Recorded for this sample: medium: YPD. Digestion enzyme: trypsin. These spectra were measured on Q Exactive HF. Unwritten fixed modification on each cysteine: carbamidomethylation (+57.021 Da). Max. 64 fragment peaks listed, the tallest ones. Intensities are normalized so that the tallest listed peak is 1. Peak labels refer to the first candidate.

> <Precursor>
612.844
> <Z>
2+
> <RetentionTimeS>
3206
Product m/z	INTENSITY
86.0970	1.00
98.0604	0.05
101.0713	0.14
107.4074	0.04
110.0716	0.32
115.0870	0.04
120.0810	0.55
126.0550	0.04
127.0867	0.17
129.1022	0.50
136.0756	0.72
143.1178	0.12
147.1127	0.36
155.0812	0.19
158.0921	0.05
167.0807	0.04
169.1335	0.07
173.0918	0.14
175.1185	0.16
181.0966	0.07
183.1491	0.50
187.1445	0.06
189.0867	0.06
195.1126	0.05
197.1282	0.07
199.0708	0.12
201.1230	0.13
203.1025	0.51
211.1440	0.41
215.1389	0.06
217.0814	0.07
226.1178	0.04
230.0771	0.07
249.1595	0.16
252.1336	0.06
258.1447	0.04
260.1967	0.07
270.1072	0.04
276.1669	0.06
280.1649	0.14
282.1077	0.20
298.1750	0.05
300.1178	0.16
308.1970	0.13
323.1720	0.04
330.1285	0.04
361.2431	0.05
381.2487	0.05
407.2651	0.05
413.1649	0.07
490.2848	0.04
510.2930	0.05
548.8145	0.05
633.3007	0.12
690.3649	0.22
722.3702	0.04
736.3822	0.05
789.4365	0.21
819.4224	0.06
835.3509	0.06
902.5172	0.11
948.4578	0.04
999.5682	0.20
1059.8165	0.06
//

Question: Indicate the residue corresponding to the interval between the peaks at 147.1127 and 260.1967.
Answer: For a gap of 113.0840, the match is leucine or isoleucine (L/I), with residue mass 113.0841.

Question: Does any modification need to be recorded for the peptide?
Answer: No, there is none to report.

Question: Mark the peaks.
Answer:
* 147.11 = y1
* 260.20 = y2
* 361.24 = y3
* 490.28 = y4
* 690.36 = y6
* 789.44 = y7
* 902.52 = y8
* 999.57 = y9
* 548.81 = y10++
* 226.12 = b3
* 323.17 = b4
* 129.10 = y1-H2O
* 101.07 = a2
* 252.13 = internal GPP
* 308.20 = internal PPL
* 330.13 = internal AEE
* 381.25 = internal PLVA
* 407.27 = internal PPLV
* 510.29 = internal PLVAE
* 86.10 = imm(L/I)

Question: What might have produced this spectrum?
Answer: AGPPLVAEETIK (0.99)

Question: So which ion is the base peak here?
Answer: The ion imm(L/I) accounts for m/z 86.0970: the immonium ion of leucine or isoleucine.

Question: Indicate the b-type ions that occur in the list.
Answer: b3 and b4.

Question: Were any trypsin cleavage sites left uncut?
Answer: Count: 0.